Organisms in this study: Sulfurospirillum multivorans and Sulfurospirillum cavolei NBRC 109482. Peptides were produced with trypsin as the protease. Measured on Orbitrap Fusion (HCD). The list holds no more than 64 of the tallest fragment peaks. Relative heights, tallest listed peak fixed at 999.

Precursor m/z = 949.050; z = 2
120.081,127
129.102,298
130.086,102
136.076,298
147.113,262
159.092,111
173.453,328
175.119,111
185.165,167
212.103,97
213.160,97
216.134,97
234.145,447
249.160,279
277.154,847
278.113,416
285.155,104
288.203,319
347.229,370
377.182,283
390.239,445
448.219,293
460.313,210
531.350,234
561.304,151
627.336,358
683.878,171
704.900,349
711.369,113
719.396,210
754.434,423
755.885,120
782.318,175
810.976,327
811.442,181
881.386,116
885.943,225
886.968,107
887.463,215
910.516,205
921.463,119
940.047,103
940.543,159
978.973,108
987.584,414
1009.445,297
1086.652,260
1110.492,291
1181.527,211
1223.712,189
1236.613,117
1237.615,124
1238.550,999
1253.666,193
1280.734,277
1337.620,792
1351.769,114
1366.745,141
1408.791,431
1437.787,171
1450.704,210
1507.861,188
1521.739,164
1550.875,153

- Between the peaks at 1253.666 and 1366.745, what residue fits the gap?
  It works out to 113.079, which fits leucine or isoleucine (L/I) (residue mass 113.084).

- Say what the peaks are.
  147.113	y1
234.145	y2
347.229	y3
460.313	y4
531.350	y5
987.584	y9
1086.652	y10
1223.712	y11
1280.734	y12
1351.769	y13
1408.791	y14
704.900	y14²⁺
1507.861	y15
754.434	y15²⁺
810.976	y16²⁺
277.154	b2
390.239	b3
811.442	b8
910.516	b9
1253.666	b12
627.336	b12²⁺
1366.745	b13
683.878	b13²⁺
1437.787	b14
719.396	b14²⁺
1550.875	b15
129.102	y1-H2O
130.086	y1-NH3
216.134	y2-H2O
249.160	a2
940.047	parent-H2O²⁺
940.543	parent-NH3²⁺
185.165	int. IV-CO
213.160	int. IV
285.155	int. VGAG
136.076	imm(Y)

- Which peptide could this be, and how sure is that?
  LYIVGAGHVSQQIALLSK
ID confidence: confident

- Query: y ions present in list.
  y1, y2, y3, y4, y5, y9, y10, y11, y12, y13, y14, y15 and y16.

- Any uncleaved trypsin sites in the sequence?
  No, none.

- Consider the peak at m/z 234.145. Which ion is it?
  The signal at m/z 234.145 is annotated y2: the last 2 residues (SK), charge 1+.